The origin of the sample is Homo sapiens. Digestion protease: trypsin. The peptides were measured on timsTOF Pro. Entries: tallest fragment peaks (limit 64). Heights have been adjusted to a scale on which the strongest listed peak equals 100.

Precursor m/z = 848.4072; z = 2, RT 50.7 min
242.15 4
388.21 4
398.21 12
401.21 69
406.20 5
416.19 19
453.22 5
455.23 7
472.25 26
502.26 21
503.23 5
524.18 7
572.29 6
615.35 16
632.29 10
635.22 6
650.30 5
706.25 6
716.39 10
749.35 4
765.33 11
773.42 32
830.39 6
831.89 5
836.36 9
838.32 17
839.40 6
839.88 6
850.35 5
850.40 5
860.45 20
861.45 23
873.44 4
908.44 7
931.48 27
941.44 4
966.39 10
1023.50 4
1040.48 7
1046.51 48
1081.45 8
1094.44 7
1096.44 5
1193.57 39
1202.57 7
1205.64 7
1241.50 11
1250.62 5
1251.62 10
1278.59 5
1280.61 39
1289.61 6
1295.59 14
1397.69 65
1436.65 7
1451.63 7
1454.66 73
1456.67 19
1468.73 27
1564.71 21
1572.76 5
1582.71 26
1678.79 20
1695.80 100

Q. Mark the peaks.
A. 401.21 is y3 +PER, 502.26 is y4 +T, 615.35 is y5 +L, 716.39 is y6 +T, 773.42 is y7 +G, 860.45 is y8 +S, 931.48 is y9 +A, 1046.51 is y10 +D, 1193.57 is y11 +F, 1280.61 is y12 +S, 1454.66 is y13 +C[+71.0371], 1582.71 is y14 +Q, 242.15 is b2 +IQ, 416.19 is b3 +C[+71.0371], 503.23 is b4 +S, 650.30 is b5 +F, 765.33 is b6 +D, 836.36 is b7 +A, 1081.45 is b10 +SGT, 1295.59 is b12 +LT, 1436.65 is y13-18, 1564.71 is y14-18, 632.29 is b5-18, 839.40 is p-18(2+), 839.88 is p-17(2+), 1695.80 is p, 524.18 is internal C[+71.0371]SFD

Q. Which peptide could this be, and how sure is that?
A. IQC[+71.0371]SFDASGTLTPER (firm, 99%)

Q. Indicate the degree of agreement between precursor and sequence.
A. Using the theoretical m/z of 848.4040, one obtains an error of +3.8 ppm.